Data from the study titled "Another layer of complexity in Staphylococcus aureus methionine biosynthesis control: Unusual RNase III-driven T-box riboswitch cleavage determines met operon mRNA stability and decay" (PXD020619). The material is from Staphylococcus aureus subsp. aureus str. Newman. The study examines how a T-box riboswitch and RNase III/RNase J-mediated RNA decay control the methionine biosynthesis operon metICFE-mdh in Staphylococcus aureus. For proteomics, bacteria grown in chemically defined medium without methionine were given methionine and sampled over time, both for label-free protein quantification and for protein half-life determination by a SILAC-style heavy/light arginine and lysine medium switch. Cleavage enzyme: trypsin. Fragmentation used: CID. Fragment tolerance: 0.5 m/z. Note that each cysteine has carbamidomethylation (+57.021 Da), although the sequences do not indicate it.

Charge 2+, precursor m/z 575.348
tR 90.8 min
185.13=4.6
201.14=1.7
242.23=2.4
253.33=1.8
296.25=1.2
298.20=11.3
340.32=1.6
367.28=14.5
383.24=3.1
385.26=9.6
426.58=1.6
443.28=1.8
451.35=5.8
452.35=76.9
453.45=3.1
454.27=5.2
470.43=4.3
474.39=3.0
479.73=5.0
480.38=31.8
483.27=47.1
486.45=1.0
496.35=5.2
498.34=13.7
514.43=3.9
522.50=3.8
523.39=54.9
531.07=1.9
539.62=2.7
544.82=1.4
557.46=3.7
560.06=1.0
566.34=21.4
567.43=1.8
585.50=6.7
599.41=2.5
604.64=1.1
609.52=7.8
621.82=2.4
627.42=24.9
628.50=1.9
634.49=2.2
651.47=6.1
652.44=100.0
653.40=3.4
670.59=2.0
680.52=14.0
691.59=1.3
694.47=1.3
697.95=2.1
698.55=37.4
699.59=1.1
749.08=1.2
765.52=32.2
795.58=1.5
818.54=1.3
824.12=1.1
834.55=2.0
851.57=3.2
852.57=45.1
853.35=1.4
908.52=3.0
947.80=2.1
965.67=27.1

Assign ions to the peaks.
242.23 -> y2, 298.20 -> b3, 367.28 -> b4-H2O, 383.24 -> y7^2+, 385.26 -> b4, 452.35 -> y4, 453.45 -> y4 isotope, 470.43 -> a5, 480.38 -> b5-H2O, 483.27 -> y9^2+, 498.34 -> b5, 523.39 -> y5, 566.34 -> precursor-H2O^2+, 599.41 -> a6, 609.52 -> b6-H2O, 627.42 -> b6, 628.50 -> b6 isotope, 634.49 -> y6-H2O, 652.44 -> y6, 653.40 -> y6 isotope, 680.52 -> b7-H2O, 698.55 -> b7, 699.59 -> b7 isotope, 765.52 -> y7, 834.55 -> y8-H2O, 852.57 -> y8, 908.52 -> b9, 965.67 -> y9 or b10

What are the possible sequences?
AILSLEAPIGR(+10)
Certainty: 99%

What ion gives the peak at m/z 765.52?
m/z 765.52 is due to y7, that is, the last 7 residues (LEAPIGR), charge 1+.

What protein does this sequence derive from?
Pyruvate dehydrogenase E1 component subunit beta (pdhB, P0A0A3), residues 281 to 291 (other genes whose proteins hold it: 2).

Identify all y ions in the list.
y2, y4, y5, y6, y7, y8 and y9.